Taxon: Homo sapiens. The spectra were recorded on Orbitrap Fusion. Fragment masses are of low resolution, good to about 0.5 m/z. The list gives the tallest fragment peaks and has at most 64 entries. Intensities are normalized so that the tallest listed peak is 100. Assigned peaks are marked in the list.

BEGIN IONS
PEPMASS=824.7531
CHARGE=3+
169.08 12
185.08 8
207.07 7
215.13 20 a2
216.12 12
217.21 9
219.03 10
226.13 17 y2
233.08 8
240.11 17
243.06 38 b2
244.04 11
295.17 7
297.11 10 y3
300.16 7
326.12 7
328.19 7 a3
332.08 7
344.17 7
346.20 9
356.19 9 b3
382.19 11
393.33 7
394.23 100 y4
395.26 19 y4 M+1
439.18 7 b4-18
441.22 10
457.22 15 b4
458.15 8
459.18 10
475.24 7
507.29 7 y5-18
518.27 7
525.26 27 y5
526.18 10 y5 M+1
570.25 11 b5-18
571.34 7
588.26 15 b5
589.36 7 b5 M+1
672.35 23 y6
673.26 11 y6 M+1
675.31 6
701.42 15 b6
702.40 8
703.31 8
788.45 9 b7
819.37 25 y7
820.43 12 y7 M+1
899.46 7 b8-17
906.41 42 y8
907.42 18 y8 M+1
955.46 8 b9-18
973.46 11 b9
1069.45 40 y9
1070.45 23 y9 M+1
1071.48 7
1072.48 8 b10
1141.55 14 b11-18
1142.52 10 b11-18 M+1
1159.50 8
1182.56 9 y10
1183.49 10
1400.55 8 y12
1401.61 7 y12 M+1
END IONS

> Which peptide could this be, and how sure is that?
1) LEITMLSQGVSMLYSFFMPAAK[Label:13C(6)15N(2)]	secure

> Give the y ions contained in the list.
y2, y3, y4, y5, y6, y7, y8, y9, y10 and y12.

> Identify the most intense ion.
m/z 394.23 is identified as y4, representing the last 4 residues (PAAK), charge 1+.